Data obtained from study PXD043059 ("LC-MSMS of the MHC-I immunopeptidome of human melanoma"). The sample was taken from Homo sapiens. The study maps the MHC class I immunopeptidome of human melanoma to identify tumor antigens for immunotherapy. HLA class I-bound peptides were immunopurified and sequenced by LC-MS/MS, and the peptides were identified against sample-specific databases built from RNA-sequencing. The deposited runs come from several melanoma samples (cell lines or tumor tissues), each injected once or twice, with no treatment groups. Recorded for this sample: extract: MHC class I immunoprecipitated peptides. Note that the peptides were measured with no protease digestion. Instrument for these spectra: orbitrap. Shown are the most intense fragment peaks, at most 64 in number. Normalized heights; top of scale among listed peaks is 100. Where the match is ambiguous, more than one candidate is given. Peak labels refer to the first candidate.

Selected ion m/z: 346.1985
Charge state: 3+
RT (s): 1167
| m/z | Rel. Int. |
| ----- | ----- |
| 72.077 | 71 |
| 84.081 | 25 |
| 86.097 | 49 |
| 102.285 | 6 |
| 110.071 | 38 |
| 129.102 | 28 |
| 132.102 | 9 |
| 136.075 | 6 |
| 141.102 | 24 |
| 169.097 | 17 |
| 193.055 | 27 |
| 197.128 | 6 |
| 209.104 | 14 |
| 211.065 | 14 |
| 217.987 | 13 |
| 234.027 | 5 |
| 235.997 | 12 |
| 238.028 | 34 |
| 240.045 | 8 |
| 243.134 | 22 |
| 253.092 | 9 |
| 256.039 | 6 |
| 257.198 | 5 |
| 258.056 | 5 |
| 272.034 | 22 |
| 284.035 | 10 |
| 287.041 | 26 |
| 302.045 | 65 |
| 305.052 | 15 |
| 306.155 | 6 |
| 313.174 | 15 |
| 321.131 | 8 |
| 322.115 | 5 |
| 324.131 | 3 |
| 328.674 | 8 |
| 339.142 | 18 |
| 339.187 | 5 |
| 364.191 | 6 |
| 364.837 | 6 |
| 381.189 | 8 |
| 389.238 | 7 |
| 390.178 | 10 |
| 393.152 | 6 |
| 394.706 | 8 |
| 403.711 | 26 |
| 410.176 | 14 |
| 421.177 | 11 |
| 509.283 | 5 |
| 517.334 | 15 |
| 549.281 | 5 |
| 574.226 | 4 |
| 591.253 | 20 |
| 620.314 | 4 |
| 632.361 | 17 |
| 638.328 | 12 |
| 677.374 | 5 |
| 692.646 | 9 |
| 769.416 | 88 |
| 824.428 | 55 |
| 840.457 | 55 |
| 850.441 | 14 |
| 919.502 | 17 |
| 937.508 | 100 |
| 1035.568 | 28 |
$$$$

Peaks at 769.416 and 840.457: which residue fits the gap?
The spacing of 71.041 matches alanine (A), whose residue mass is 71.037.

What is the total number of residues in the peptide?
9 residues.

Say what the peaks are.
132.102 y1 +L; 389.238 y3 +KE; 517.334 y4 +K; 632.361 y5 +D; 769.416 y6 +H; 840.457 y7 +A; 937.508 y8 +P; 313.174 y8^3; 197.128 b2 +VP; 243.134 y2-H2O; 919.502 y8-H2O; 306.155 internal PAH; 324.131 internal AHD; 381.189 internal HDK; 509.283 internal HDKK; 549.281 internal PAHDK; 677.374 internal PAHDKK; 84.081 K-NH3 immonium; 86.097 L/I immonium; 110.071 H immonium

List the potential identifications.
- VPAHDKKEL [99%]